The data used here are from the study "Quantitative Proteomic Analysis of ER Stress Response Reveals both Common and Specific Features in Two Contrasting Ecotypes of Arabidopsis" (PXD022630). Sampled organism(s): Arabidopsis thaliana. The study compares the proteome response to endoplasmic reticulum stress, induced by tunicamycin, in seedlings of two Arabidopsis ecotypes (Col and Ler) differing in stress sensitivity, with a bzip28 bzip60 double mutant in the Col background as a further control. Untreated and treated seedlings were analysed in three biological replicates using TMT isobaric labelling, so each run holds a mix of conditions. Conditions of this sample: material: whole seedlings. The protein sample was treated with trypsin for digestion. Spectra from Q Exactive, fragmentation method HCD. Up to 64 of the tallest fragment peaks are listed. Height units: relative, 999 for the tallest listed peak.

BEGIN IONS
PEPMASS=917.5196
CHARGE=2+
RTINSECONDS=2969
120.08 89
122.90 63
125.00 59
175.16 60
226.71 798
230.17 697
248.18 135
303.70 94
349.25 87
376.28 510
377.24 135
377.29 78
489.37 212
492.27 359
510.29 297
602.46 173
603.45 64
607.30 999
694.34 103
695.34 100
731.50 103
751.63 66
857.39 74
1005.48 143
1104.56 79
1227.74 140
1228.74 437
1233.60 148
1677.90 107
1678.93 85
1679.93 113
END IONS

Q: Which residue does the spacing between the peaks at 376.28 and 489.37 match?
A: gap=113.09; residue=leucine or isoleucine (L/I); residue mass=113.08

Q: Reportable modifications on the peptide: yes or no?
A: Yes, specifically a TMT 6/10/11-plex tag on the N-terminus, deamidation on N3 and a TMT 6/10/11-plex tag on K11.

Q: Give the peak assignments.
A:
120.08 → imm(F)
230.17 → cleaved tag
349.25 → a1
376.28 → y1
377.24 → b1
489.37 → y2
492.27 → b2
602.46 → y3
607.30 → b3
694.34 → b4
731.50 → y4
857.39 → b5
1227.74 → y8

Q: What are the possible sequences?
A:
1. [+229.1629]-FDN[+0.9840]SYFVELLK[+229.1629] | 99%